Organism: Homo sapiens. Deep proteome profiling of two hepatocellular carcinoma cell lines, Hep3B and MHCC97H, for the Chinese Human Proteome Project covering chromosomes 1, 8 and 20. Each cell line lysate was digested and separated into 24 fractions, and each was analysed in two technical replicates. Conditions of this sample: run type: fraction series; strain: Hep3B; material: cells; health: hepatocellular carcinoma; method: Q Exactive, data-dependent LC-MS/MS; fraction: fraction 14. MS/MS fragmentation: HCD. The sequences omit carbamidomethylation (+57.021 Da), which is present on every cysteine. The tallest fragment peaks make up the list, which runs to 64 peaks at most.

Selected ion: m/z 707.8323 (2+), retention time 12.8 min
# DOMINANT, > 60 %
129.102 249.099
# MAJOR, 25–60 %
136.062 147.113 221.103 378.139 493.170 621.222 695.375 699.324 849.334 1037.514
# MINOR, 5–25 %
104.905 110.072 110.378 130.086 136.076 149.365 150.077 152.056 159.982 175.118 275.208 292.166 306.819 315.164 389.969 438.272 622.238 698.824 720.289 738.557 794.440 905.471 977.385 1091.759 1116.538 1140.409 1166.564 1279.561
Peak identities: 110.072: imm H | 129.102: y1-H2O+ | 130.086: y1-NH3+ | 136.076: imm Y | 147.113: y1+ | 221.103: a2+ | 249.099: b2+ | 275.208: y2+ | 292.166: int. YK | 378.139: b3+ | 438.272: y3+ | 493.170: b4+ | 621.222: b5+ | 695.375: y5+ | 698.824: precursor-H2O++ | 699.324: precursor-NH3++ | 720.289: b6+ | 794.440: y6+ | 849.334: b7+ | 905.471: y7-NH3+ | 977.385: b8+ | 1037.514: y8+ | 1166.564: y9+
Likeliest peptide: (-17.03)-QHEDQVEQYKK, confident
Error: -1.7 ppm | Explained intensity: 77% | Bond coverage: 9 of 10 | Protein's organism: Homo sapiens | Observed mass: 1413.650 Da | Stretches of unproven order: Q1-H2